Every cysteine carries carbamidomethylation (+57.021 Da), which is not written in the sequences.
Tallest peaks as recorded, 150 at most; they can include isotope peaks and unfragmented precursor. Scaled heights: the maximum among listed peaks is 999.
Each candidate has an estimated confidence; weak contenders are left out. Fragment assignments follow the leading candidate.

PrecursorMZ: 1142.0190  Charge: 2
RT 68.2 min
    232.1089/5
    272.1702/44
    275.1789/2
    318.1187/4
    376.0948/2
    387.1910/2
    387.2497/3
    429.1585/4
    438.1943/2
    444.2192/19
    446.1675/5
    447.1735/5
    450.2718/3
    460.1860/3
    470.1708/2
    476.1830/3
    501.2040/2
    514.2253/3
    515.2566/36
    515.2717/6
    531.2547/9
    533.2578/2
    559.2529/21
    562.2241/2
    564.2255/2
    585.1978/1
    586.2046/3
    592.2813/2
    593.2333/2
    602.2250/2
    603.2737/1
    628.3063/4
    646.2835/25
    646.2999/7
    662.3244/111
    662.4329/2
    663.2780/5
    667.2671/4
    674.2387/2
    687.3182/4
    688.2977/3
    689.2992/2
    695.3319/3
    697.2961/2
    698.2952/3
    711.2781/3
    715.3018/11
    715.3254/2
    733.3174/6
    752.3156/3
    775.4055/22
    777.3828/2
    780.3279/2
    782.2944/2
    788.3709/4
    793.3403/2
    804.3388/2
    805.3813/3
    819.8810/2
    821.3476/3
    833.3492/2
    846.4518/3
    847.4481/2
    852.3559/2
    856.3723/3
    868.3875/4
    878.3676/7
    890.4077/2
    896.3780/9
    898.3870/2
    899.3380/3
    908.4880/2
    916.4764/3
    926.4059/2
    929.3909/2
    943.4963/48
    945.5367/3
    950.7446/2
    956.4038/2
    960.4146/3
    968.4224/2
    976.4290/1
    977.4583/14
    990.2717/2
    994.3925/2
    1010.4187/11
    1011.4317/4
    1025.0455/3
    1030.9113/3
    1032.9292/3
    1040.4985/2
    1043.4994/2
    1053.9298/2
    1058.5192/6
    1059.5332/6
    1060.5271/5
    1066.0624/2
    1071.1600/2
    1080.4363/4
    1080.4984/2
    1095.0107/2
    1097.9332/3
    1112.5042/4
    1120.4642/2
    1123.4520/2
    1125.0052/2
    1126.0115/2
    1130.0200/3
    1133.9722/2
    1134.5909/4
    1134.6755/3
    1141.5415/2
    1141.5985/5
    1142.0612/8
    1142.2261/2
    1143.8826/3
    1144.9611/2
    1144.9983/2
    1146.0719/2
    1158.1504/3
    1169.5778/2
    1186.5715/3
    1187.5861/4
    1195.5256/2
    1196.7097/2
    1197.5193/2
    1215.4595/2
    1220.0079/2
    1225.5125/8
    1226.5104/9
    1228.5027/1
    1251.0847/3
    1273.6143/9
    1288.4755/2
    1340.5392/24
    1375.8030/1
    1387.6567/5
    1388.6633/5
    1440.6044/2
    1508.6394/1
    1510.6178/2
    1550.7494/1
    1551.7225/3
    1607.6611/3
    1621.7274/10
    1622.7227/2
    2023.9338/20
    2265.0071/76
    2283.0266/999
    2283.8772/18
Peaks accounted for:
272.1702 → y2 +PR
444.2192 → y4 +GD
515.2566 → y5 +A
662.3244 → y6 +F
775.4055 → y7 +I
846.4518 → y8 +A
943.4963 → y9 +P
1058.5192 → y10 +D
1186.5715 → y11 +Q
1273.6143 → y12 +S
1387.6567 → y13 +N
2023.9338 → y19
446.1675 → b4
559.2529 → b5 +L
646.2835 → b6 +S
733.3174 → b7 +S
896.3780 → b8 +Y
1010.4187 → b9 +N
1225.5125 → b11 +SQ
1340.5392 → b12 +D
1508.6394 → b14 +PA
1621.7274 → b15 +I
628.3063 → y12-H2O^2+
715.3018 → b7-H2O
878.3676 → b8-H2O
1080.4363 → b10-NH3
232.1089 → a2
531.2547 → a5
868.3875 → a8
1197.5193 → a11
2283.0266 → precursor
847.4481 → y8 isotope
1226.5104 → b11 isotope
1388.6633 → y13 isotope
1622.7227 → b15 isotope
Putative peptide: CVADLSSYNSQDPAIFAGDPR
Reliability: 0.99
Modified residues: only the fixed ones; Chemical formula: C97H147N27O35S; Monoisotopic mass: 2282.0274 Da; Error: -1.7 ppm; Source protein: Properdin-like (LOC109067196, A0A8C2G177)

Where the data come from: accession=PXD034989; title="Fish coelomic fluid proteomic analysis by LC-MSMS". The proteins were cleaved with trypsin. The experiment used timsTOF Pro as its mass spectrometer.